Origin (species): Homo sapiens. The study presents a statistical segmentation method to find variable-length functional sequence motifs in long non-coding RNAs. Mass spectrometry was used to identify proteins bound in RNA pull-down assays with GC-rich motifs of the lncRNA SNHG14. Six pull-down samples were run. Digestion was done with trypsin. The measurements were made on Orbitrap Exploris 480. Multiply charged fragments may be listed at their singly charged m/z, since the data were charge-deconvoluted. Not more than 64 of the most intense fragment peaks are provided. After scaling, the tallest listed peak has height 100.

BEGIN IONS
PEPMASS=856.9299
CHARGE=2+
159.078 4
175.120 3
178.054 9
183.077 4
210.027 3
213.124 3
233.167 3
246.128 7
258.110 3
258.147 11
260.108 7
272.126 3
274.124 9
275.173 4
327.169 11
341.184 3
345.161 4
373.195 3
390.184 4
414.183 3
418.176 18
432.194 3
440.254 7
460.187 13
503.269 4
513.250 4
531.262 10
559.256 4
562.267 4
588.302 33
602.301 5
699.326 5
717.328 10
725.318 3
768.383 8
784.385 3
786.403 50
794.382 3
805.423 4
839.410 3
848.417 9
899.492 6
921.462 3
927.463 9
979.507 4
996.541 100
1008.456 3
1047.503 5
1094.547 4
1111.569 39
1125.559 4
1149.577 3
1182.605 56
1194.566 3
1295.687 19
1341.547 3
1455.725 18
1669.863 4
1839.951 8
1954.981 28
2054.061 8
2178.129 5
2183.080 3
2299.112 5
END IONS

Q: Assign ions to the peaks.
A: 159.078 b2 | 246.128 int C[+57.0215]I-CO | 258.110 int QE | 258.147 b3 | 260.108 int VC[+57.0215] | 274.124 int C[+57.0215]I | 345.161 int C[+57.0215]IA | 373.195 int VC[+57.0215]I | 390.184 a4 | 418.176 b4 | 460.187 int C[+57.0215]IAD | 503.269 a5 | 513.250 b5-H2O | 531.262 b5 | 588.302 y5 | 602.301 b6 | 717.328 b7 | 786.403 y7 | 848.417 precursor-NH3(2+) | 899.492 y8 | 927.463 b9 | 979.507 y9-NH3 | 996.541 y9 | 1094.547 y10-NH3 | 1111.569 y10 | 1125.559 b11 | 1182.605 y11 | 1295.687 y12 | 1455.725 y13

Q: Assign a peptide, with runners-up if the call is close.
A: SAVC[+57.0215]IADPLPTPSQEK - very strong, 99%